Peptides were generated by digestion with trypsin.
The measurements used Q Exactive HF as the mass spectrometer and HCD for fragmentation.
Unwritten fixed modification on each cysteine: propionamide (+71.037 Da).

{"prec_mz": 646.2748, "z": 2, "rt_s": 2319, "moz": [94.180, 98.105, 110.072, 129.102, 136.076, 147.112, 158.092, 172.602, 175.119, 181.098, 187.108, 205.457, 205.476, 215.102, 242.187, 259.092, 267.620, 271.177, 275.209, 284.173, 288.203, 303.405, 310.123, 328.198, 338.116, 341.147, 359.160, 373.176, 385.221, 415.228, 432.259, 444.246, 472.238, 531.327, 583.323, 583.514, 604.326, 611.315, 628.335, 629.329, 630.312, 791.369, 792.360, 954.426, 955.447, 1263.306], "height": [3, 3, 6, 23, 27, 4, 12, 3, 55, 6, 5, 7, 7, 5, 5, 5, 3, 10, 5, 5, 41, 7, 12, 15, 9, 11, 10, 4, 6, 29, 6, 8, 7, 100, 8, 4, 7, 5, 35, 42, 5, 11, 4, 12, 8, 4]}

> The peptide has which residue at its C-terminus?
Lysine, written K.

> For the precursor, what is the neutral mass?
A neutral mass of 1290.535 Da follows from (m/z − 1.00728) × 2.

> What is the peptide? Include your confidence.
YCYYNETHK, 0.98

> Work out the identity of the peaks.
[(110.072, "imm(H)"), (129.102, "y1-H2O"), (136.076, "imm(Y)"), (147.112, "y1"), (284.173, "y2"), (310.123, "a2"), (338.116, "b2"), (385.221, "y3"), (791.369, "y6"), (954.426, "y7")]

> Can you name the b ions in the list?
b2.

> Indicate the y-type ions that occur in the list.
y1, y2, y3, y6 and y7.

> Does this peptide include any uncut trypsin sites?
No.

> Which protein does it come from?
RNA cytidine acetyltransferase (NAT10, Q9H0A0), residues 104 to 112.